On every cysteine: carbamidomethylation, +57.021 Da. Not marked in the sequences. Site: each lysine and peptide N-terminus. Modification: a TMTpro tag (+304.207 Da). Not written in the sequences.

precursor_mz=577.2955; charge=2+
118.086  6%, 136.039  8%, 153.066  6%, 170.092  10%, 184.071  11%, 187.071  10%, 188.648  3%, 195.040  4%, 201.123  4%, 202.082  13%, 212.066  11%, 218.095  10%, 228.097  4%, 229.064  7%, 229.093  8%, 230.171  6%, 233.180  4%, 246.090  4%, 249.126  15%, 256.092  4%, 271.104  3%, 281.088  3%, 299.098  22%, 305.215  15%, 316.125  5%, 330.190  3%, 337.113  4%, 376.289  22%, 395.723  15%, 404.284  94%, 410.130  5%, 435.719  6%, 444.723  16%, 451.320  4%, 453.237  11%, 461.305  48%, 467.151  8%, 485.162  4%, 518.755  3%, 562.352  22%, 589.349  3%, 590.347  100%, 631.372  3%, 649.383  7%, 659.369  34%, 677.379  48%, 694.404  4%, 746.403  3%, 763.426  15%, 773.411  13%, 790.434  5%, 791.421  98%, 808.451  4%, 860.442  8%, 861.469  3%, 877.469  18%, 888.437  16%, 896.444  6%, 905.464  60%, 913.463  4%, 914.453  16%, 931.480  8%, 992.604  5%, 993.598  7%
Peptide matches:
1) VGESNNMV | firm, 99%
Modified residues: only the fixed ones
Molecular formula: C41[13C]7H81N11[15N]2O17S
Precursor error: -0.4 ppm
Bond coverage: 7 of 7
Protein match: Vesicle transport protein GOT1B (GOLT1B, Q9Y3E0)
Organism: Homo sapiens
Precursor neutral mass: 1152.576 Da
Ion assignments:
118.086  y1
184.071  SN-H2O internal
187.071  GE internal
202.082  SN internal
218.095  NM-CO internal
229.093  NN internal
246.090  NM internal
249.126  y2
305.215  whole tag
316.125  SNN internal
376.289  a1
404.284  b1
461.305  b2
562.352  a3
590.347  b3
649.383  a4
659.369  b4-H2O
677.379  b4
763.426  a5
773.411  b5-H2O
791.421  b5
877.469  a6
888.437  b6-NH3
905.464  b6

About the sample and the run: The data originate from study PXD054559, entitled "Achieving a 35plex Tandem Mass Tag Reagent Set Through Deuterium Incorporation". The sample was prepared from Homo sapiens. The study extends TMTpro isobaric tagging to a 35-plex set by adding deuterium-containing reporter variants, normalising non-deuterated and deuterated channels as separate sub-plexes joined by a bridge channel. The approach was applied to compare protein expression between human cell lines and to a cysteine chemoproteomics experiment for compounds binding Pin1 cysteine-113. Sample conditions: material: cells. Protein cleavage by trypsin. The fragmentation method was HCD.